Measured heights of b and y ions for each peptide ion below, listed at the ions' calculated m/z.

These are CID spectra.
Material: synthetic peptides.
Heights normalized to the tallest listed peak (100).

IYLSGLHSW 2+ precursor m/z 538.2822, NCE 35
205.097   20 (y1) | 277.155   55 (b2) | 292.129   4 (y2) | 390.239   16 (b3) | 392.721   4 (b7^2) | 400.208   2 (y7^2) | 429.188   18 (y3) | 436.237   15 (b8^2) | 477.271   9 (b4) | 481.740   5 (y8^2) |
599.294   13 (y5) | 647.376   5 (b6) | 686.326   44 (y6) | 784.435   7 (b7) | 799.410   100 (y7) | 871.467   20 (b8) | 962.473   5 (y8)

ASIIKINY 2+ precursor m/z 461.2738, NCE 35
182.081   71 (y1) | 272.160   29 (b3) | 296.124   14 (y2) | 385.245   29 (b4) | 537.303   71 (y4) | 626.424   29 (b6) | 650.387   43 (y5) | 740.466   100 (b7)

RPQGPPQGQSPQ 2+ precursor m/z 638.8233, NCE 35
244.129   48 (y2) | 254.161   11 (b2) | 331.161   20 (y3) | 381.206   2 (b7^2) | 382.220   8 (b3) | 439.241   7 (b4) | 459.220   2 (y4) | 473.746   3 (b9^2) | 516.241   6 (y5) | 517.262   16 (b10^2) |
536.294   3 (b5) | 565.789   25 (b11^2) | 633.347   2 (b6) | 741.353   2 (y7) | 761.405   24 (b7) | 818.427   11 (b8) | 838.405   9 (y8) | 895.427   11 (y9) | 946.485   49 (b9) | 1023.485   12 (y10) |
1033.517   100 (b10) | 1130.570   9 (b11)

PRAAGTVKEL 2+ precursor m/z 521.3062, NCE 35
254.161   2 (b2) | 261.145   2 (y2) | 277.656   3 (b6^2) | 295.181   2 (y5^2) | 323.692   1 (y6^2) | 389.239   11 (y3) | 391.238   9 (b8^2) | 396.235   1 (b4) | 453.257   1 (b5) | 455.759   100 (b9^2) |
488.308   3 (y4) | 554.305   5 (b6) | 653.373   43 (b7) | 781.468   37 (b8) | 788.451   2 (y8)

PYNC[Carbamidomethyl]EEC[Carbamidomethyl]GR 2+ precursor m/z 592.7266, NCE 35
232.140   4 (y2) | 261.123   19 (b2) | 375.166   16 (b3) | 392.171   20 (y3) | 405.647   2 (y6^2) | 462.669   3 (y7^2) | 521.214   27 (y4) | 535.197   18 (b4) | 544.200   28 (y8^2) | 650.256   19 (y5) |
664.240   9 (b5) | 793.282   14 (b6) | 810.287   36 (y6) | 924.330   100 (y7) | 953.313   2 (b7) | 1010.334   2 (b8) | 1087.393   15 (y8)

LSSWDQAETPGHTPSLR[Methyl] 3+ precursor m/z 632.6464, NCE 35
201.123   3 (b2) | 362.709   1 (y6^2) | 389.251   2 (y3) | 391.219   1 (y7^2) | 439.746   17 (y8^2) | 474.235   2 (b4) | 486.303   6 (y4) | 490.270   28 (y9^2) | 554.791   11 (y10^2) | 587.351   4 (y5) |
589.262   8 (b5) | 590.309   22 (y11^2) | 654.339   25 (y12^2) | 705.818   2 (b13^2) | 711.852   38 (y13^2) | 717.320   2 (b6) | 788.357   2 (b7) | 804.892   21 (y14^2) | 848.408   100 (y15^2) | 878.484   4 (y8) |
891.924   31 (y16^2) | 917.400   3 (b8) | 1018.448   2 (b9)

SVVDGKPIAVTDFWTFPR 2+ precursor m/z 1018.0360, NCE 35
401.203   2 (b4) | 419.240   2 (y3) | 458.225   4 (b5) | 520.288   3 (y4) | 586.320   5 (b6) | 706.367   4 (y5) | 725.380   7 (y12^2) | 789.427   4 (y13^2) | 796.456   4 (b8) | 817.938   28 (y14^2) |
853.436   23 (y6) | 867.493   5 (b9) | 875.452   8 (y15^2) | 882.454   12 (b16^2) | 924.986   7 (y16^2) | 930.980   2 (b17^2) | 966.562   7 (b10) | 968.462   5 (y7) | 974.520   3 (y17^2) | 1069.510   18 (y8) |
1168.579   11 (y9) | 1182.636   11 (b12) | 1239.616   14 (y10) | 1329.705   1 (b13) | 1352.700   3 (y11) | 1449.753   100 (y12) | 1515.784   1 (b14) | 1616.832   1 (b15) | 1763.900   1 (b16)

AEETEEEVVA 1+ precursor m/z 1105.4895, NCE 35
689.262   3 (b6) | 818.305   9 (b7) | 917.373   66 (b8) | 1016.442   100 (b9) | 1034.452   1 (y9)

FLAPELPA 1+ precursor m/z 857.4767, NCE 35
526.287   22 (y5) | 558.292   5 (b5) | 597.324   7 (y6) | 671.376   100 (b6) | 768.429   2 (b7)

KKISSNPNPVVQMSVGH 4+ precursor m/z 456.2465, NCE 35
156.077   15 (y1) | 200.103   3 (y4^2) | 213.098   3 (y2) | 229.160   3 (b4^2) | 265.623   4 (y5^2) | 290.500   2 (b8^3) | 312.167   7 (y3) | 322.850   6 (b9^3) | 329.698   20 (b6^2) | 355.873   45 (b10^3) |
370.281   5 (b3) | 378.224   1 (b7^2) | 379.187   25 (y7^2) | 399.199   39 (y4) | 428.721   6 (y8^2) | 431.582   33 (b12^3) | 435.246   22 (b8^2) | 475.262   12 (b13^3) | 477.247   3 (y9^2) | 483.772   29 (b9^2) |
504.273   11 (b14^3) | 530.239   40 (y5) | 533.306   79 (b10^2) | 534.269   100 (y10^2) | 537.296   2 (b15^3) | 544.345   2 (b5) | 556.303   7 (b16^3) | 565.294   3 (y16^3) | 582.795   49 (y11^2) | 639.817   4 (y12^2) |
646.870   69 (b12^2) | 658.298   33 (y6) | 712.390   5 (b13^2) | 757.366   22 (y7) | 783.391   1 (y15^2)

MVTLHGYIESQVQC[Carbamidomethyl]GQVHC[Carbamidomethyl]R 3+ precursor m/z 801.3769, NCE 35
286.142   2 (y4^2) | 320.168   4 (b6^2) | 332.164   7 (b3) | 335.150   11 (y2) | 350.171   2 (y5^2) | 378.682   5 (y6^2) | 401.699   4 (b7^2) | 445.248   5 (b4) | 458.697   5 (y7^2) | 472.209   33 (y3) |
522.763   14 (b9^2) | 566.279   7 (b10^2) | 571.277   12 (y4) | 572.261   19 (y9^2) | 582.307   18 (b5) | 630.308   9 (b11^2) | 636.290   12 (y10^2) | 639.328   7 (b6) | 679.842   33 (b12^2) | 699.336   9 (y5) |
743.872   11 (b13^2) | 744.328   28 (y12^2) | 756.357   39 (y6) | 823.887   4 (b14^2) | 852.398   7 (b15^2) | 882.401   18 (y14^2) | 910.912   95 (y15^2) | 915.476   16 (b8) | 916.388   40 (y7) | 965.961   12 (b17^2) |
979.441   100 (y16^2) | 1034.491   19 (b18^2) | 1035.983   11 (y17^2) | 1044.518   44 (b9) | 1086.507   44 (y18^2) | 1114.506   19 (b19^2) | 1131.550   9 (b10) | 1136.042   7 (y19^2) | 1143.515   11 (y9) | 1259.609   7 (b11) |
1271.573   4 (y10) | 1358.677   11 (b12) | 1486.736   5 (b13) | 1487.648   4 (y12)

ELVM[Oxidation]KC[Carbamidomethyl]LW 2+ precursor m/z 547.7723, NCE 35
205.097   100 (y1) | 243.134   18 (b2) | 309.170   2 (b5^2) | 318.181   18 (y2) | 342.202   6 (b3) | 377.175   6 (y5^2) | 389.185   6 (b6^2) | 426.709   48 (y6^2) | 445.727   21 (b7^2) | 478.212   10 (y3) |
483.251   10 (y7^2) | 489.238   11 (b4) | 606.307   40 (y4) | 617.333   3 (b5) | 753.342   47 (y5) | 777.363   6 (b6) | 852.411   24 (y6) | 890.447   94 (b7)